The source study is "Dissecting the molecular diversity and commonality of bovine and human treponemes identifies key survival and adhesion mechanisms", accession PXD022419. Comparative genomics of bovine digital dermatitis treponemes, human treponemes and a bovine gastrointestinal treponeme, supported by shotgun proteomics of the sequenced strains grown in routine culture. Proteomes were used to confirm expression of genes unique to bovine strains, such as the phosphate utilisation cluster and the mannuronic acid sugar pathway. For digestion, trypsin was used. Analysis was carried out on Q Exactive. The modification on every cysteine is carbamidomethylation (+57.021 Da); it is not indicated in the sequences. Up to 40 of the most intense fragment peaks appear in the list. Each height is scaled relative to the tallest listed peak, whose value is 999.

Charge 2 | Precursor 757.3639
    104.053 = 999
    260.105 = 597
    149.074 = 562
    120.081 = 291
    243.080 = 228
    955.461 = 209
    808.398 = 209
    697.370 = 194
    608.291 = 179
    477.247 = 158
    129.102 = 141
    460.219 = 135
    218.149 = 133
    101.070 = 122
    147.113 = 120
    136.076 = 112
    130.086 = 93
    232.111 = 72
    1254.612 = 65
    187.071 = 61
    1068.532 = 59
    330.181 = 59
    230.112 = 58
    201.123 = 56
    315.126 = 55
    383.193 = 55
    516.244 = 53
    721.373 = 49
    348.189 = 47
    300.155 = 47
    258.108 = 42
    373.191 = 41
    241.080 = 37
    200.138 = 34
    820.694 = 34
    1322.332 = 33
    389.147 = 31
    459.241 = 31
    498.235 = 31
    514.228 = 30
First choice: MQEGLFSLMQMAK
Reliability: 99%
Alternative assignments: none close
Formula: C65H108N16O19S3
Monoisotopic mass: 1512.7139 Da
Precursor error: -0.4 ppm
Backbone bonds with an ion: 9 of 12
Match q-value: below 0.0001
Measured neutral mass: 1512.713 Da
Explained peaks: 101.07 [imm Q], 104.05 [imm M], 120.08 [imm F], 129.10 [y1-H2O], 130.09 [y1-NH3], 147.11 [y1], 187.07 [int EG], 200.14 [y2-H2O], 201.12 [y2-NH3], 218.15 [y2], 230.11 [int QE-CO], 232.11 [a2], 243.08 [b2-NH3], 258.11 [int QE], 260.11 [b2], 300.16 [int EGL], 315.13 [int QEG], 330.18 [int LFS-H2O], 348.19 [int LFS], 373.19 [int LMQ], 389.15 [b3], 460.22 [y4-NH3], 477.25 [y4], 608.29 [y5], 721.37 [y6], 808.40 [y7], 955.46 [y8], 1254.61 [y11]